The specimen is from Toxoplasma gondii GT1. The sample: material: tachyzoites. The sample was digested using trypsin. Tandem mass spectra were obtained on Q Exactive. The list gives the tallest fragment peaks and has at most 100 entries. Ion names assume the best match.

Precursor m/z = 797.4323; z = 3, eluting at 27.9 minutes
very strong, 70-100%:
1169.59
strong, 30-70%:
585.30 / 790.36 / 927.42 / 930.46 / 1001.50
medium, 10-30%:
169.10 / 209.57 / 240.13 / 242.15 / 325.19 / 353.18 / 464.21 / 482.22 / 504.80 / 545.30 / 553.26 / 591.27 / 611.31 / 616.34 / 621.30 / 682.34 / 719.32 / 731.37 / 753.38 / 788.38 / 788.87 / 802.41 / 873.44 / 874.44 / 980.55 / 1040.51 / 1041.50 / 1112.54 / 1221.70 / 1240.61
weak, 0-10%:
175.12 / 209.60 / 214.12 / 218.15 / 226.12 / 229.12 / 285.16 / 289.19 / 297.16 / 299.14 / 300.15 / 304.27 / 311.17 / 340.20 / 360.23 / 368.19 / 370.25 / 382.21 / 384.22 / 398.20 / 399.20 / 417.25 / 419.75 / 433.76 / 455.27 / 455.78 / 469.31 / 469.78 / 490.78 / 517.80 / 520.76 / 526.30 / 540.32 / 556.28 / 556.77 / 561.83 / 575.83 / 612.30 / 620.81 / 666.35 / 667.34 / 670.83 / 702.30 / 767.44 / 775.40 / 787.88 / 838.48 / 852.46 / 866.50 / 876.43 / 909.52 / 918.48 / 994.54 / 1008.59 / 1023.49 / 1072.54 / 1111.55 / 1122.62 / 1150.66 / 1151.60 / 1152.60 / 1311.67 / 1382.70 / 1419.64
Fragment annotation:
mz,ion
218.15,y2 +AK
289.19,y3 +A
360.23,y4 +A
417.25,y5 +G
545.30,y7 +GA
616.34,y8 +A
731.37,y9 +D
802.41,y10 +A
873.44,y11 +A
930.46,y12 +G
1001.50,y13 +A
1072.54,y14 +A
1169.59,y15 +P
585.30,y15(2+)
1240.61,y16 +A
620.81,y16(2+)
1311.67,y17 +A
1382.70,y18 +A
242.15,b2 +LQ
370.25,b3 +K
469.31,b4 +V
767.44,b8
384.22,b8(2+)
433.76,b9(2+) +V
1008.59,b11 +AA
504.80,b11(2+)
540.32,b12(2+) +A
1150.66,b13 +A
575.83,b13(2+)
1221.70,b14 +A
612.30,y16-NH3(2+)
169.10,int. AP
214.12,int. GGV
240.13,int. AAP
285.16,int. GGVA
297.16,int. PAAG
299.14,int. PSGG
311.17,int. AAAP
368.19,int. PAAGA
398.20,int. PSGGV
Best candidate: LQKVPSGGVAAAAAPAAGAADAGAGAAAK
ID confidence: 99%
Chemical formula: C102H172N32O34
Calculated mass: 2389.2714 Da
Precursor mass error: +1.5 ppm
Cleavages seen: 21 of 28
Source protein: Ribosomal protein RPP2 (TGGT1_309810, A0A125YFT3)
Measured neutral mass: 2389.275 Da